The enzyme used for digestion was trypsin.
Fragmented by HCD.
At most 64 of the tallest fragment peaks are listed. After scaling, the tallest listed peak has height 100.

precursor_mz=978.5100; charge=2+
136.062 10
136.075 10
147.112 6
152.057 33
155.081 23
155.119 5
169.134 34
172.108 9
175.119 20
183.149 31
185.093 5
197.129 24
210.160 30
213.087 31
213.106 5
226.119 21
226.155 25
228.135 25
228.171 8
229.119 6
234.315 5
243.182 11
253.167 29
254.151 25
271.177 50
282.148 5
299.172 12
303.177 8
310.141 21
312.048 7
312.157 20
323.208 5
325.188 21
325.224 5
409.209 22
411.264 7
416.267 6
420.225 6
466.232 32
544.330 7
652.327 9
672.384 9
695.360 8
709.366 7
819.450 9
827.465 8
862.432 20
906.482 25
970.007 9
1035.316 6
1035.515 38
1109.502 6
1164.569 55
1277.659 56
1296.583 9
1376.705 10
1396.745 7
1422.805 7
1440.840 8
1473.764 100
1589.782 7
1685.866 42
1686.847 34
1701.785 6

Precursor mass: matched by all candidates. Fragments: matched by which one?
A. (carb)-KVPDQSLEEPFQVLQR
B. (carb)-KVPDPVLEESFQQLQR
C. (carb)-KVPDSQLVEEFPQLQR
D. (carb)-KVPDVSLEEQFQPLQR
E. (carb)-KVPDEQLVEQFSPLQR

Option B.

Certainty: 99%
Explained peaks: {"int. VP-CO": 169.134, "b1": 172.108, "y1": 175.119, "int. PD-CO": 185.093, "int. VP": 197.129, "int. PD": 213.087, "a2": 243.182, "b2-H2O": 253.167, "b2-NH3": 254.151, "b2": 271.177, "y2": 303.177, "int. PDP": 310.141, "int. VPD": 312.157, "int. VPDP": 409.209, "y3": 416.267, "b4-NH3": 466.232, "y4": 544.330, "y5": 672.384, "y6": 819.450, "y7": 906.482, "prec-NH3++": 970.007, "y8": 1035.515, "y9": 1164.569, "y10": 1277.659, "y11": 1376.705, "y12": 1473.764, "y14": 1685.866}